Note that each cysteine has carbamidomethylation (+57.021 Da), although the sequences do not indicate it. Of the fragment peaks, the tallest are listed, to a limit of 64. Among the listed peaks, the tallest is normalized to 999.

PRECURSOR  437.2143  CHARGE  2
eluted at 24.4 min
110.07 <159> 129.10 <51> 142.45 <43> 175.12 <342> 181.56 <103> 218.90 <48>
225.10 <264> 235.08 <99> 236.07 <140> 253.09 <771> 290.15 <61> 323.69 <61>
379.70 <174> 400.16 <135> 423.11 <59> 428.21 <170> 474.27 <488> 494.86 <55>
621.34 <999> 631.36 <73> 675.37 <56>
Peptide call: DHFALDR (confidence 0.99)
Elemental formula: C38H56N12O12; Calculated monoisotopic mass: 872.4141 Da; Precursor error: -0.0 ppm; Bond coverage: 5 of 6; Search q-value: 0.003; Observed mass: 872.414 Da
Fragment annotation: imm. H at 110.07 | y1 at 175.12 | a2 at 225.10 | b2-H2O at 235.08 | b2 at 253.09 | y2 at 290.15 | y6++ at 379.70 | b3 at 400.16 | precursor-H2O++ at 428.21 | y4 at 474.27 | y5 at 621.34

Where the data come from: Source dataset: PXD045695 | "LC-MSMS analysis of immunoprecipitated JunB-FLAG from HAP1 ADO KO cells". This one is from Homo sapiens. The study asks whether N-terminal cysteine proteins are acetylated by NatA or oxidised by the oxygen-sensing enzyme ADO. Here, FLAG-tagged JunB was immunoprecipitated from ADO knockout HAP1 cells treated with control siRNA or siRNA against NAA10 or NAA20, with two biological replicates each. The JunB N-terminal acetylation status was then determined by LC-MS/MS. Protease: trypsin. Precursors were fragmented using HCD; instrument: Orbitrap Eclipse.